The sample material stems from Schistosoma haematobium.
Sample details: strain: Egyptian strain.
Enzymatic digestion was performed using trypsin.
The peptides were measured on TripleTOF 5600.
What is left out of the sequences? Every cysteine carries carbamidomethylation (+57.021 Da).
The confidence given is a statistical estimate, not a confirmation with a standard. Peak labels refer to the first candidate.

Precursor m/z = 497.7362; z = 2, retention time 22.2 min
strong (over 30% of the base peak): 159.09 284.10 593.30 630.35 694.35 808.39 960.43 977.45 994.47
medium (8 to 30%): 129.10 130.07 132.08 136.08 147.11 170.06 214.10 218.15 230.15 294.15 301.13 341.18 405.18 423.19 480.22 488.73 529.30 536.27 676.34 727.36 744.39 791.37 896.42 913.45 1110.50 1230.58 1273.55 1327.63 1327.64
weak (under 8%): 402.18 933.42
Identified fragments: 147.11 [y1 +K], 294.15 [y2 +M[Oxidation]], 423.19 [y3 +E], 536.27 [y4 +L], 593.30 [y5 +G], 694.35 [y6 +T], 808.39 [y7 +N], 301.13 [b2 +WN], 402.18 [b3 +T], 129.10 [y1-H2O], 230.15 [y2-CH4SO], 405.18 [y3-H2O], 529.30 [y5-CH4SO], 630.35 [y6-CH4SO], 676.34 [y6-H2O], 744.39 [y7-CH4SO], 791.37 [y7-NH3], 284.10 [b2-NH3], 488.73 [prec-H2O++], 994.47 [prec], 159.09 [imm(W)]
Top candidate: WNTGLEM[Oxidation]K [99%]
Mods: oxidation on M7
Elemental formula: C43H67N11O14S
Theoretical neutral mass: 993.4590 Da
Cleavages seen: 7 of 7
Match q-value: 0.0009
Source protein: GLI pathoproteinsis- 1 like 2 (GLIPR1L2_3, A0A922IKW8)
Location: 28-35
Species: Schistosoma haematobium
Measured neutral mass: 993.458 Da